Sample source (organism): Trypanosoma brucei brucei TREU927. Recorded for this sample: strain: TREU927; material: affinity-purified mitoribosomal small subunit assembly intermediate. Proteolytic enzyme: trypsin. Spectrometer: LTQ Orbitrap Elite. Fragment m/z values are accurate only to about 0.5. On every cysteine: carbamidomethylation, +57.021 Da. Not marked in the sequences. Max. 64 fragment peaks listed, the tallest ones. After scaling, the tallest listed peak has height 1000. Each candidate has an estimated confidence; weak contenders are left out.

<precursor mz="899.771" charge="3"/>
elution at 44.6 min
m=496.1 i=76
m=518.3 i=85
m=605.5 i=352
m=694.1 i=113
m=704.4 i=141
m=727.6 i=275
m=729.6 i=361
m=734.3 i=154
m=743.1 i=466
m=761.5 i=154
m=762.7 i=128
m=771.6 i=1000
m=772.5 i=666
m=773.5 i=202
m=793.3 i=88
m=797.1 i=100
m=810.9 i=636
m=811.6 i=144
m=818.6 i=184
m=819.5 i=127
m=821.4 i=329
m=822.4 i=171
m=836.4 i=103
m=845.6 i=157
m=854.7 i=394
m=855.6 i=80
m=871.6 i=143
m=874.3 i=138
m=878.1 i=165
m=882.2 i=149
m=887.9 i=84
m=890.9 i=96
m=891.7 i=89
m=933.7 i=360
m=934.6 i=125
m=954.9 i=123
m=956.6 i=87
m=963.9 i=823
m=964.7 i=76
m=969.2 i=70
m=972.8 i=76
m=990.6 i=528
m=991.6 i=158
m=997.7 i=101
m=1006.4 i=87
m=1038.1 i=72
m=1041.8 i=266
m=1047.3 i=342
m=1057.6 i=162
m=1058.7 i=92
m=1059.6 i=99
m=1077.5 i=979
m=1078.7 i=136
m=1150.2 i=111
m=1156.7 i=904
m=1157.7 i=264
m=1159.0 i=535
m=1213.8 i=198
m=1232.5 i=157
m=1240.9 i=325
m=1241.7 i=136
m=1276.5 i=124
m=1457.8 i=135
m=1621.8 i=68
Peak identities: y5 (518.3), y6 +S (605.5), y7 +V (704.4), y8 +G (761.5), y9 +G (818.6), y10 +N(+0.98) (933.7), y11 +G (990.6), y11++ (496.1), y15++ (743.1), y16++ +G (771.6), y18++ +TV (871.6), y20++ +PS (963.9), y21++ +R (1041.8), y23++ +YA (1159.0), y24++ +F (1232.5), b8 (956.6), b9 +T (1057.6), b10 +V (1156.7), b11 +G (1213.8), b13 +PF (1457.8), b13++ (729.6), b14++ +Y (810.9), b15++ +S (854.7), b18++ +GN(+0.98)G (969.2), b19++ +G (997.7), b20++ +V (1047.3), b24++ (1240.9), b25++ +A (1276.5), y12-H2O (1059.6), b15-H2O++ (845.6), b16-H2O++ (874.3), b20-H2O++ (1038.1), y12 or y22++ (1077.5), y10 iso1 (934.6), y11 iso1 (991.6), b9 iso1 (1058.7), b10 iso1 (1157.7)
Top hit: AYFYARPSTVGPFYSGN(+0.98)GGVSSNVAK
Probability correct: 95%
Close rivals: n/a
Explained intensity: 73%; Cleavages seen: 19 of 25; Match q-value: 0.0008; Species: Trypanosoma brucei; Order not fixed by the main ion series: A1-Y2, Y4-A5, P7-S8, P12-F13, S22-V24